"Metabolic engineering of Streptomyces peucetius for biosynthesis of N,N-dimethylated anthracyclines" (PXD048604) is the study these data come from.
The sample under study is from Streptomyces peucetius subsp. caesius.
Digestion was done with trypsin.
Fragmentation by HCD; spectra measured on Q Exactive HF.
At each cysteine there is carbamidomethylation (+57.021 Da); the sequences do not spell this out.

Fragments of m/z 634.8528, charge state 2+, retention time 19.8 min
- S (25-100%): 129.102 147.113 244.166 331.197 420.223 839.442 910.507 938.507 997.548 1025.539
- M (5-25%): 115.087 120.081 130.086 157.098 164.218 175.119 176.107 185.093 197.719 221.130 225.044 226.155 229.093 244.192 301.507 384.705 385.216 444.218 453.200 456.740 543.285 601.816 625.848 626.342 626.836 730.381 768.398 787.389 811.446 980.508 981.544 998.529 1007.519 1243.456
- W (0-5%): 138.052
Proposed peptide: RVETGPQAVSPK
ID confidence: confident
Close rivals: n/a
PTMs: none; Chemical formula: C54H93N17O18; Precursor mass error: +2.0 ppm; Share of listed intensity explained: 77%; Cleavages seen: 7 of 11; Precursor neutral mass: 1267.691 Da; Residues the ladder does not order: R1-E3, T4-G5, P6-Q7
Assigned peaks: 129.102 = y(1)-H2O | 130.086 = y(1)-NH3 | 147.113 = y(1) | 157.098 = internal SP-CO | 185.093 = internal SP | 226.155 = y(2)-H2O | 244.166 = y(2) | 331.197 = y(3) | 384.705 = b(7) 2+ | 385.216 = b(3) | 420.223 = b(8) 2+ | 543.285 = b(5) | 625.848 = precursor-H2O 2+ | 626.342 = precursor-NH3 2+ | 768.398 = b(7) | 811.446 = a(8) | 839.442 = b(8) | 910.507 = a(9) | 938.507 = b(9) | 997.548 = a(10) | 1007.519 = b(10)-H2O | 1025.539 = b(10)